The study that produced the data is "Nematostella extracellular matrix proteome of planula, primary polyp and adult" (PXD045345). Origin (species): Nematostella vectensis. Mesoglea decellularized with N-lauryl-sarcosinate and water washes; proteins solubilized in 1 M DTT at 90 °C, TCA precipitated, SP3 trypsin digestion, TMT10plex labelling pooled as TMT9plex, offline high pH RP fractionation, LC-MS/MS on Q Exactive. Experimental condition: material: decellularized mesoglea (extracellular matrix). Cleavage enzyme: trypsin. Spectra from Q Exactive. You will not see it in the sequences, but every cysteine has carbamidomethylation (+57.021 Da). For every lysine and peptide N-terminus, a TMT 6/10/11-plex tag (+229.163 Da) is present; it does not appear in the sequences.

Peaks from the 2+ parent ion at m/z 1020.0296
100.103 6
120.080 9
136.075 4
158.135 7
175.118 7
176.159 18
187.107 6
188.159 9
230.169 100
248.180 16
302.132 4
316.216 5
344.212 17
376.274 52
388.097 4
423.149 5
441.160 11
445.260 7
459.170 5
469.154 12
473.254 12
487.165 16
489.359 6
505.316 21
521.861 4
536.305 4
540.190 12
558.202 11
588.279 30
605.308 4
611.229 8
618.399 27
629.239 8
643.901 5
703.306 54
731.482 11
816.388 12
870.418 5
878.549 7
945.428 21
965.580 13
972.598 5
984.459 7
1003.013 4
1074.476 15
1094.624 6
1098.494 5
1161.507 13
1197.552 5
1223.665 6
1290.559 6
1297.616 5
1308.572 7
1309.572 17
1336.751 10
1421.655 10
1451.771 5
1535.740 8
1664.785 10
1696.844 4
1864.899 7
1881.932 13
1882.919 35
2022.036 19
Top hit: NEDDIEESFILEK
Reliability: 99%
Molecular formula: C84[13C]8H145N17[15N]2O32
Backbone bonds with an ion: 12 of 12
Protein's organism: Nematostella vectensis
Order taken from the database: none
Annotation: 120.080 [Imm-F], 230.169 [tag ion], 316.216 [a1], 344.212 [b1], 376.274 [y1], 445.260 [a2], 473.254 [b2], 505.316 [y2], 588.279 [b3], 618.399 [y3], 703.306 [b4], 731.482 [y4], 816.388 [b5], 878.549 [y5], 945.428 [b6], 965.580 [y6], 1074.476 [b7], 1094.624 [y7], 1161.507 [b8], 1223.665 [y8], 1290.559 [b9-H2O], 1308.572 [b9], 1336.751 [y9], 1421.655 [b10], 1451.771 [y10]